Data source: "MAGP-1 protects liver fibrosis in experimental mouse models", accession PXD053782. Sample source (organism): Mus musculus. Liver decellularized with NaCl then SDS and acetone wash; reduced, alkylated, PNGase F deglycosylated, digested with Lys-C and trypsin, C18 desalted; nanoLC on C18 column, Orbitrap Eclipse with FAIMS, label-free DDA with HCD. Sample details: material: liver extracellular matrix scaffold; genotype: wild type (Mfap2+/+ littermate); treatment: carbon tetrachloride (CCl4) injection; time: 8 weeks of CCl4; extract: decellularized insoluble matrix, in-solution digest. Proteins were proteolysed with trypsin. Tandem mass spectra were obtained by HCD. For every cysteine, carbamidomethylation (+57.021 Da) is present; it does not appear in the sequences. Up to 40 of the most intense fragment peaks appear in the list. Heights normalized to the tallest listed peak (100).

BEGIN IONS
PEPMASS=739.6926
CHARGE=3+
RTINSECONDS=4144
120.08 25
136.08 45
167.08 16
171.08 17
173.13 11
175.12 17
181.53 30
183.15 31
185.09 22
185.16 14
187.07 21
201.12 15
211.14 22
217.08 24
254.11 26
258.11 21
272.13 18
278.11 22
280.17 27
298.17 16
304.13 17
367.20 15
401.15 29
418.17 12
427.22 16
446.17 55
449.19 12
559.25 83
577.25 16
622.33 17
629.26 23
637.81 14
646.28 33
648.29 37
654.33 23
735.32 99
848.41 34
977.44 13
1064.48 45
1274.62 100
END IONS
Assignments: 175.12 (y1); 449.19 (y3); 577.25 (y4); 648.29 (y5); 735.32 (y6); 848.41 (y7); 977.44 (y8); 1064.48 (y9); 1274.62 (y11); 637.81 (y11 2+); 446.17 (b4); 559.25 (b5); 646.28 (b6); 629.26 (b6-NH3); 304.13 (a3); 418.17 (a4); 167.08 (int. SP-H2O); 173.13 (int. LS-CO); 183.15 (int. IP-CO); 185.09 (int. SP); 201.12 (int. LS); 211.14 (int. IP); 217.08 (int. SE); 254.11 (int. SPS-H2O); 272.13 (int. SPS); 278.11 (int. YN); 280.17 (int. LSP-H2O); 298.17 (int. LSP); 427.22 (int. PLSE); 136.08 (imm(Y))
Interpretation: [-17.0265]-QGYNLSPSIPLSEISAQCNR (very strong)
PTMs: cyclisation to pyroglutamate on the N-terminus
Formula: C94H149N27O33S
Error: +1.3 ppm
Intensity explained: 81%
Cleavages seen: 12 of 19
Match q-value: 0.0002
Species: Mus musculus
Stretches of unproven order: Q1-N4, P7-I9, P10-L11, C18-N19